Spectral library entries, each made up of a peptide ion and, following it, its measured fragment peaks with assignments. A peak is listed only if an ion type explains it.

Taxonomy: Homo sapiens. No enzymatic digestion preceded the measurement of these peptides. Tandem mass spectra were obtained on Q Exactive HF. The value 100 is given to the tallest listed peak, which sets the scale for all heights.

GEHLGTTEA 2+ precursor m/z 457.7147
74.061[23%] (immonium T)
84.045[38%] (immonium E-H2O)
86.097[17%] (immonium L/I)
90.056[82%] (y1)
102.056[100%] (immonium E)
110.072[23%] (immonium H)
159.077[5%] (a2)
187.072[5%] (b2)
201.087[99%] (y2-H2O)
203.103[5%] (internal-TT)
213.087[6%] (internal-TE-H2O)
231.098[16%] (internal-TE)
251.151[7%] (internal-HL)
306.120[7%] (b3-H2O)
324.130[42%] (b3)
409.218[6%] (a4)
437.215[27%] (b4)
494.238[18%] (b5)
577.276[26%] (b6-H2O)
595.284[8%] (b6)
678.321[35%] (b7-H2O)
696.328[7%] (b7)
825.369[8%] (b8)
Estimated confidence: 99%